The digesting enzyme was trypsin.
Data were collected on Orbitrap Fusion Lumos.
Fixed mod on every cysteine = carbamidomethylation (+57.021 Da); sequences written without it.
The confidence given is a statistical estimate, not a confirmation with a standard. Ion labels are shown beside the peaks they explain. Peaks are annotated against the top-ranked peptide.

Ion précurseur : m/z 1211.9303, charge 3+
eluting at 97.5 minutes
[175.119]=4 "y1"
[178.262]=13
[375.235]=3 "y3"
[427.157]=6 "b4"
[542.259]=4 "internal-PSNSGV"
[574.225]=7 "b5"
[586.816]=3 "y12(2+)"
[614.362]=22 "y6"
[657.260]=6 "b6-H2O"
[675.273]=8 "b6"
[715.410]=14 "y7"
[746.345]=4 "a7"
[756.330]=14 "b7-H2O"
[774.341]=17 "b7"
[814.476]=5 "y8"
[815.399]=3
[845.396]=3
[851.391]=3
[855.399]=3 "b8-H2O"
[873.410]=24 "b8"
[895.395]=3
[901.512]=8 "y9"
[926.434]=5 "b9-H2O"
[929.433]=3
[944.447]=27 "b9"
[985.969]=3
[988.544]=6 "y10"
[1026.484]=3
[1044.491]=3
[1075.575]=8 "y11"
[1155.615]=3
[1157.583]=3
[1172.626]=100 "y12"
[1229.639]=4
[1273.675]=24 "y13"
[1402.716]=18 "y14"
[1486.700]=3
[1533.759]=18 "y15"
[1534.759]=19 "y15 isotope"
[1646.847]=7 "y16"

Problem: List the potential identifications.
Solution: SSHDFTVVAPSNSGVNTSSLIMETPSSSVTPAASLR (near certain)

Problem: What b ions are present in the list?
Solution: b4, b5, b6, b7, b8 and b9.